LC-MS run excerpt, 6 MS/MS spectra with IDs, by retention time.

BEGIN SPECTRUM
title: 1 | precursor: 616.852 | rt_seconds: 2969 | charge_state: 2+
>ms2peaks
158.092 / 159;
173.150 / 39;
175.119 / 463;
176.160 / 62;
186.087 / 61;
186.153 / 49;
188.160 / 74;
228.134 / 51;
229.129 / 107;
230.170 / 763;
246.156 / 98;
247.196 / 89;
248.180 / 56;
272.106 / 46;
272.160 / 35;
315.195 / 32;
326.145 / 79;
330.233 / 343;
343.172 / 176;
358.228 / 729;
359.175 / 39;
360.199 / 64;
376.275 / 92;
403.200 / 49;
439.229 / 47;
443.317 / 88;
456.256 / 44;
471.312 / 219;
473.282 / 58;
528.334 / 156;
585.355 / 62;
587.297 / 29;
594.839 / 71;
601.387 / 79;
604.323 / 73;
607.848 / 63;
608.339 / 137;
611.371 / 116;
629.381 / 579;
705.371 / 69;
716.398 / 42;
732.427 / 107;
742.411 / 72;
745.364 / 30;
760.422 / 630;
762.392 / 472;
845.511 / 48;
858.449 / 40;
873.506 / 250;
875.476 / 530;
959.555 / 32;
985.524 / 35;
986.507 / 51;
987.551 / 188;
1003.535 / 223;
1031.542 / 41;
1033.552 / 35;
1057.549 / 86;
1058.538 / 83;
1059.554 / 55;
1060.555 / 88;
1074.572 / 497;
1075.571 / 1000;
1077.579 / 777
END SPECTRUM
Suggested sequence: (tmt)-QIGTMLNAR (prob. 0.99)
Modified residues: a TMT 6/10/11-plex tag on the N-terminus; Residues the ladder does not order: none
Peak assignments:
m/z 158.092: y1-NH3
m/z 175.119: y1
m/z 186.087: int. NA
m/z 228.134: int. LN
m/z 229.129: y2-NH3
m/z 230.170: tag ion
m/z 246.156: y2
m/z 272.160: int. IGT
m/z 330.233: a1
m/z 343.172: y3-NH3
m/z 358.228: b1
m/z 359.175: int. MLN
m/z 360.199: y3
m/z 403.200: int. IGTM
m/z 443.317: a2
m/z 456.256: y4-NH3
m/z 471.312: b2
m/z 473.282: y4
m/z 528.334: b3
m/z 587.297: y5-NH3
m/z 601.387: a4
m/z 604.323: y5
m/z 607.848: precursor-H2O++
m/z 608.339: precursor-NH3++
m/z 611.371: b4-H2O
m/z 629.381: b4
m/z 705.371: y6
m/z 732.427: a5
m/z 742.411: b5-H2O
m/z 745.364: y7-NH3
m/z 760.422: b5
m/z 762.392: y7
m/z 845.511: a6
m/z 858.449: y8-NH3
m/z 873.506: b6
m/z 875.476: y8
m/z 959.555: a7
m/z 987.551: b7

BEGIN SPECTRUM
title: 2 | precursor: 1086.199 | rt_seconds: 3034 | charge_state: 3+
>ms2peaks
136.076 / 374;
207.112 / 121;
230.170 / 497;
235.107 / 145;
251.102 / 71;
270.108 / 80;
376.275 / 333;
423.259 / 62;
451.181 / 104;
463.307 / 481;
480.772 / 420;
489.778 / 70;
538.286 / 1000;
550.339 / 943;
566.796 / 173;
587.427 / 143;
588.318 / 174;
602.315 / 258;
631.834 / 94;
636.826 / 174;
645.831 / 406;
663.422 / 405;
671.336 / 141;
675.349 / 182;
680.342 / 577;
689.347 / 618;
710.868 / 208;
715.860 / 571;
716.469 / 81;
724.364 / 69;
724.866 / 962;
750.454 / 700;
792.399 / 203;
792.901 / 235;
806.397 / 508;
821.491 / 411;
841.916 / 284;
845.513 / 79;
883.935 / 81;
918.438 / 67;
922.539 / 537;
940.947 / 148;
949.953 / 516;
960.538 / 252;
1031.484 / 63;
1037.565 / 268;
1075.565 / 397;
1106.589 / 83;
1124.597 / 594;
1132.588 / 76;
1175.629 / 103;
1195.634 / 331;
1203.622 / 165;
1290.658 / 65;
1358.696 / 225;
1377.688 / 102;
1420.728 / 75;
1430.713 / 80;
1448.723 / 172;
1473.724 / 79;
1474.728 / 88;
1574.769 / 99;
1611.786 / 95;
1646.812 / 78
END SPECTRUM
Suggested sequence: (tmt)-K(tmt)EEDDGASSAYATDYASDTASLSSK(tmt) (prob. 0.99)
Modified residues: a TMT 6/10/11-plex tag on the N-terminus, a TMT 6/10/11-plex tag on K1 and a TMT 6/10/11-plex tag on K25; Residues the ladder does not order: none
Peak assignments:
m/z 136.076: immonium Y
m/z 207.112: int. AY-CO
m/z 230.170: tag ion
m/z 235.107: int. AY
m/z 376.275: y1
m/z 423.259: b3++
m/z 451.181: int. YATD
m/z 463.307: y2
m/z 480.772: b4++
m/z 538.286: b5++
m/z 550.339: y3
m/z 566.796: b6++
m/z 587.427: b1
m/z 602.315: b7++
m/z 636.826: b8-H2O++
m/z 645.831: b8++
m/z 663.422: y4
m/z 671.336: y11-NH3++
m/z 680.342: b9-H2O++
m/z 689.347: b9++
m/z 715.860: b10-H2O++
m/z 716.469: b2
m/z 724.866: b10++
m/z 750.454: y5
m/z 806.397: b11++
m/z 821.491: y6
m/z 841.916: b12++
m/z 845.513: b3
m/z 922.539: y7
m/z 940.947: b14-H2O++
m/z 949.953: b14++
m/z 960.538: b4
m/z 1031.484: b15++
m/z 1037.565: y8
m/z 1075.565: b5
m/z 1106.589: y9-H2O
m/z 1124.597: y9
m/z 1132.588: b6
m/z 1175.629: a7
m/z 1195.634: y10
m/z 1203.622: b7
m/z 1290.658: b8
m/z 1358.696: y11
m/z 1377.688: b9
m/z 1420.728: a10
m/z 1430.713: b10-H2O
m/z 1448.723: b10
m/z 1473.724: y12
m/z 1474.728: y12 iso1
m/z 1574.769: y13
m/z 1611.786: b11

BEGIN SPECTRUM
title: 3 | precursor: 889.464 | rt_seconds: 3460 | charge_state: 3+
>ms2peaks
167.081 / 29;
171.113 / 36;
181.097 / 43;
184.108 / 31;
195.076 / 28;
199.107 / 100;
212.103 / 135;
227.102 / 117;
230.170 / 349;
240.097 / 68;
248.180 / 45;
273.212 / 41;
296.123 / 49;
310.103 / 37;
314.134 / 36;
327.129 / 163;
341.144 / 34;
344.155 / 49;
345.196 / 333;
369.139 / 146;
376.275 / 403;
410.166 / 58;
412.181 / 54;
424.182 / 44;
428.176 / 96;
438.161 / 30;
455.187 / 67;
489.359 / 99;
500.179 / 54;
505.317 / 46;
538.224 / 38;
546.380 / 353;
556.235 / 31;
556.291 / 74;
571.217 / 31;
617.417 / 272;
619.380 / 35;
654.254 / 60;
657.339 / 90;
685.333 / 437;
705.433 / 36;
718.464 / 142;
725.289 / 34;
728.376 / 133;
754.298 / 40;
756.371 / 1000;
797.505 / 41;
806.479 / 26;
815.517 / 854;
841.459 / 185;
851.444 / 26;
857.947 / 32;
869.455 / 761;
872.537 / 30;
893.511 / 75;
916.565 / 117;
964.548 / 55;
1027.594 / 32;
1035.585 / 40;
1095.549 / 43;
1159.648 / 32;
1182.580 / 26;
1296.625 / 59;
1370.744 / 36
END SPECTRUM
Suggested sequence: (tmt)-DPNEAIPESNPNDQTPTAGLK(tmt) (prob. 0.99)
Modified residues: a TMT 6/10/11-plex tag on the N-terminus and a TMT 6/10/11-plex tag on K21; Residues the ladder does not order: P2-N3, P7-E8, P11-N12, D13-Q14
Peak assignments:
m/z 171.113: int. GL
m/z 181.097: int. TP-H2O
m/z 184.108: int. PN-CO
m/z 199.107: int. TP
m/z 212.103: int. PN
m/z 227.102: int. PE
m/z 230.170: tag ion
m/z 296.123: int. PES-H2O
m/z 314.134: int. PES
m/z 327.129: int. PND
m/z 341.144: int. PNE
m/z 345.196: b1
m/z 376.275: y1
m/z 412.181: int. PNEA
m/z 428.176: int. PESN
m/z 455.187: int. PNDQ
m/z 489.359: y2
m/z 546.380: y3
m/z 556.235: int. PNDQT
m/z 556.291: b3
m/z 617.417: y4
m/z 657.339: a4
m/z 685.333: b4
m/z 718.464: y5
m/z 728.376: a5
m/z 756.371: b5
m/z 797.505: y6-H2O
m/z 815.517: y6
m/z 841.459: a6
m/z 851.444: b6-H2O
m/z 869.455: b6
m/z 916.565: y7
m/z 1027.594: y8-NH3
m/z 1095.549: b8
m/z 1159.648: y9
m/z 1182.580: b9
m/z 1296.625: b10
m/z 1370.744: y11

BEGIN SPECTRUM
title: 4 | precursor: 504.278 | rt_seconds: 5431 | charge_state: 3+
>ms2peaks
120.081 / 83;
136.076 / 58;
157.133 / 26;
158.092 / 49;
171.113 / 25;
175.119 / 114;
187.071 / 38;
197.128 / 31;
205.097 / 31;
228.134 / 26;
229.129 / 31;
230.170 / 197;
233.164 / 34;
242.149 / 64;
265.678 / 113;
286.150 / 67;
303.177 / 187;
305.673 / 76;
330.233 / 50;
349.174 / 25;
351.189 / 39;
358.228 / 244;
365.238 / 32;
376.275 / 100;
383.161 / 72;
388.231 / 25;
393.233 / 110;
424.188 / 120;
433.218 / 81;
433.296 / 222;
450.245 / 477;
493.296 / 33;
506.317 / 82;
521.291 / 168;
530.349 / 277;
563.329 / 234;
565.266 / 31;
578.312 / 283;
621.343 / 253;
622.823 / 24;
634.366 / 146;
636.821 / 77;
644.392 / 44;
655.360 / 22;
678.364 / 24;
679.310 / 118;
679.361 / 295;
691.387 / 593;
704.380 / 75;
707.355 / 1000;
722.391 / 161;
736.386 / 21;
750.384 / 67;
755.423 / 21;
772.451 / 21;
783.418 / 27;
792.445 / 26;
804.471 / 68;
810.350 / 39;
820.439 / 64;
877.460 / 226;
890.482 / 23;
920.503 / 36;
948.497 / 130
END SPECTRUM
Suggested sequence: (tmt)-QYGEIGALFGAR (prob. 0.99)
Modified residues: a TMT 6/10/11-plex tag on the N-terminus; Residues the ladder does not order: G10-A11
Peak assignments:
m/z 120.081: immonium F
m/z 136.076: immonium Y
m/z 158.092: y1-NH3
m/z 171.113: int. IG
m/z 175.119: y1
m/z 187.071: int. GE
m/z 205.097: int. FG
m/z 229.129: y2-NH3
m/z 230.170: tag ion
m/z 242.149: int. IGA
m/z 286.150: y3-NH3
m/z 303.177: y3
m/z 330.233: a1
m/z 358.228: b1
m/z 433.218: y4-NH3
m/z 450.245: y4
m/z 493.296: a2
m/z 521.291: b2
m/z 563.329: y5
m/z 578.312: b3
m/z 634.366: y6
m/z 679.361: a4
m/z 691.387: y7
m/z 707.355: b4
m/z 792.445: a5
m/z 804.471: y8
m/z 820.439: b5
m/z 877.460: b6
m/z 920.503: a7
m/z 948.497: b7

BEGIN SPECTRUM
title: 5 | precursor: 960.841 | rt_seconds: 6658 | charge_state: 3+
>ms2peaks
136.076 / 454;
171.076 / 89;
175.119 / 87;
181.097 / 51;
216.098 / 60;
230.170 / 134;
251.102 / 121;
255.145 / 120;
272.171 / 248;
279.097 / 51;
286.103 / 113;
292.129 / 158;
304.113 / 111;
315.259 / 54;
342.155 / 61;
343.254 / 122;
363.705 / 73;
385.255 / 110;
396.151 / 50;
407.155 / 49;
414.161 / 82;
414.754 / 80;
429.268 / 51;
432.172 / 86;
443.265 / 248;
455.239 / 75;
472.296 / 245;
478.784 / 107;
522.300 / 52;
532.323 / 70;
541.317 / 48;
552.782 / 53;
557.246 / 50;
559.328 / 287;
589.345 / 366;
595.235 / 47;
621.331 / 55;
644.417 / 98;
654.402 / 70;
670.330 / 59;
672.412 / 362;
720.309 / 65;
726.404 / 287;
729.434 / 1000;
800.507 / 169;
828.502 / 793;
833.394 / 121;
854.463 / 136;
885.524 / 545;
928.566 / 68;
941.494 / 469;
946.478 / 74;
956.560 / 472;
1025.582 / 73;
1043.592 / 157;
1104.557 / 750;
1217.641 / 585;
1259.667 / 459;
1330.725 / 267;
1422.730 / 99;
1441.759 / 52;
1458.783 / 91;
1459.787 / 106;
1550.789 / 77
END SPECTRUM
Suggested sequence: (tmt)-LESLGVGASTDYQIIYSQHGFLPR (prob. 0.99)
Modified residues: a TMT 6/10/11-plex tag on the N-terminus; Residues the ladder does not order: T10-D11
Peak assignments:
m/z 136.076: immonium Y
m/z 175.119: y1
m/z 216.098: int. SQ
m/z 230.170: tag ion
m/z 251.102: int. YS
m/z 255.145: y2-NH3
m/z 272.171: y2
m/z 279.097: int. DY
m/z 286.103: int. STD-H2O
m/z 292.129: int. YQ
m/z 304.113: int. STD
m/z 315.259: a1
m/z 342.155: int. HGF
m/z 343.254: b1
m/z 363.705: y6++
m/z 385.255: y3
m/z 407.155: int. DYQ
m/z 455.239: int. HGFL
m/z 472.296: b2
m/z 532.323: y4
m/z 541.317: b3-H2O
m/z 552.782: y9++
m/z 559.328: b3
m/z 589.345: y5
m/z 644.417: a4
m/z 654.402: b4-H2O
m/z 672.412: b4
m/z 726.404: y6
m/z 729.434: b5
m/z 800.507: a6
m/z 828.502: b6
m/z 854.463: y7
m/z 885.524: b7
m/z 928.566: a8
m/z 941.494: y8
m/z 956.560: b8
m/z 1025.582: b9-H2O
m/z 1043.592: b9
m/z 1104.557: y9
m/z 1217.641: y10
m/z 1259.667: b11
m/z 1330.725: y11
m/z 1422.730: b12
m/z 1441.759: y12-NH3
m/z 1458.783: y12
m/z 1459.787: y12 iso1
m/z 1550.789: b13

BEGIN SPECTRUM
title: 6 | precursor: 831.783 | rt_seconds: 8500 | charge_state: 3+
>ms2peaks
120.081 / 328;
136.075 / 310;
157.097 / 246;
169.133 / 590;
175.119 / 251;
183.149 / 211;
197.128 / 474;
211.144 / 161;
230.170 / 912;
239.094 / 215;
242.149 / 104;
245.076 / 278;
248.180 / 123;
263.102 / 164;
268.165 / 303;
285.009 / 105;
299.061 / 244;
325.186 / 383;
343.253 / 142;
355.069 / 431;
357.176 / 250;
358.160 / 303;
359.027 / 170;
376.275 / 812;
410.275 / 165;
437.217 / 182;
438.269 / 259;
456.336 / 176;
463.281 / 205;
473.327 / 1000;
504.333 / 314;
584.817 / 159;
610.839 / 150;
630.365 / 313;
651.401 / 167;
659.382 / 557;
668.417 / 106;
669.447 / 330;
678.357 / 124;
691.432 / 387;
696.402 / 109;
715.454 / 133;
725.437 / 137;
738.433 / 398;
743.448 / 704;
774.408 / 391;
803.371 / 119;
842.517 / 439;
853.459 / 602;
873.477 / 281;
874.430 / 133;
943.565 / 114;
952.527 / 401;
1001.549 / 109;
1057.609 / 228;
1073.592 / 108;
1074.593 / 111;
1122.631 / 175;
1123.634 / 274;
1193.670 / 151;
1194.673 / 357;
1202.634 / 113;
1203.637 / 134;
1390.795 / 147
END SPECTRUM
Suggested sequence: (tmt)-EITGLVTNYAESLVDGSGILGR (prob. 0.98)
Modified residues: a TMT 6/10/11-plex tag on the N-terminus; Residues the ladder does not order: E1-G4, Y9-A10, S12-L13, G16-G21
Peak assignments:
m/z 136.075: immonium Y
m/z 175.119: y1
m/z 230.170: tag ion
m/z 630.365: b4
m/z 659.382: y7
m/z 715.454: a5
m/z 725.437: b5-H2O
m/z 743.448: b5
m/z 774.408: y8
m/z 842.517: b6
m/z 873.477: y9
m/z 943.565: b7
m/z 1057.609: b8
m/z 1073.592: y11
m/z 1074.593: y11 iso1
m/z 1202.634: y12
m/z 1203.637: b9-NH3

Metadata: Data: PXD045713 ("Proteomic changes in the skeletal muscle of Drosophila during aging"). In terms of species, the sample is from Drosophila melanogaster. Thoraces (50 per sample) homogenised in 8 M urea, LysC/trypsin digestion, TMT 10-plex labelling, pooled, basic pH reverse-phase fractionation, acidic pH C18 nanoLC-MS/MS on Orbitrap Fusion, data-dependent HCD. Experimental condition: run type: fraction series; strain: w1118; material: thorax (skeletal muscle), male; mixed conditions: age 1 week and 8 weeks; fraction: 1. Proteolytic enzyme: trypsin. Peptides were fragmented with HCD and the spectra were recorded on Orbitrap Fusion.